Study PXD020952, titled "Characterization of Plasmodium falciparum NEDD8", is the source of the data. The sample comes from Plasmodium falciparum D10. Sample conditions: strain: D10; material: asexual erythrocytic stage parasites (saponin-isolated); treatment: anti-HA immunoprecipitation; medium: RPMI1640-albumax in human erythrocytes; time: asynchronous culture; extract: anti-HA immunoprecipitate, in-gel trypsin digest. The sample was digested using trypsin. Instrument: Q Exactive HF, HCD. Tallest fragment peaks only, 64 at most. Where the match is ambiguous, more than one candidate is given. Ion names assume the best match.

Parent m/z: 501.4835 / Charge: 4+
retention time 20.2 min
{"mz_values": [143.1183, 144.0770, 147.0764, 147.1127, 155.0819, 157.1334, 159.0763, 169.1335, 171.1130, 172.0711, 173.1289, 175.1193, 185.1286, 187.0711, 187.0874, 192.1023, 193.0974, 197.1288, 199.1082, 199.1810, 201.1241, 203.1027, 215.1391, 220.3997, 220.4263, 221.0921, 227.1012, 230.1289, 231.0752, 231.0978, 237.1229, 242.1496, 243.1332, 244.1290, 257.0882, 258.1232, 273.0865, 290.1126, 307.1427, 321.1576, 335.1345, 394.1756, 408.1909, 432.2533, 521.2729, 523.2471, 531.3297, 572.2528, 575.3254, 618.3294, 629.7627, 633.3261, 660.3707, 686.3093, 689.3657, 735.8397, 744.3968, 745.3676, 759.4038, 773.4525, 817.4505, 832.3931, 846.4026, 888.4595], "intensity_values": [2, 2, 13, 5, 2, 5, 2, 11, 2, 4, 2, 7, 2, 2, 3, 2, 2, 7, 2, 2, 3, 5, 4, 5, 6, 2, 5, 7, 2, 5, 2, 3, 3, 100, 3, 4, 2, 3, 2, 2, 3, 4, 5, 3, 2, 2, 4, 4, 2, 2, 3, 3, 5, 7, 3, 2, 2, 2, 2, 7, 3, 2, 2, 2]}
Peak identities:
147.1127	y1
307.1427	y2
394.1756	y3
832.3931	y7
572.2528	y9²⁺
629.7627	y10²⁺
686.3093	y11²⁺
735.8397	y12²⁺
523.2471	y13³⁺
172.0711	b2
335.1345	b3
290.1126	y2-NH3
408.1909	y7-NH3²⁺
144.0770	a2
Top candidate: NGYTPVLDC(pam)HTSHISC(cam)K (prob. 40%)
Measured neutral mass: 2001.905 Da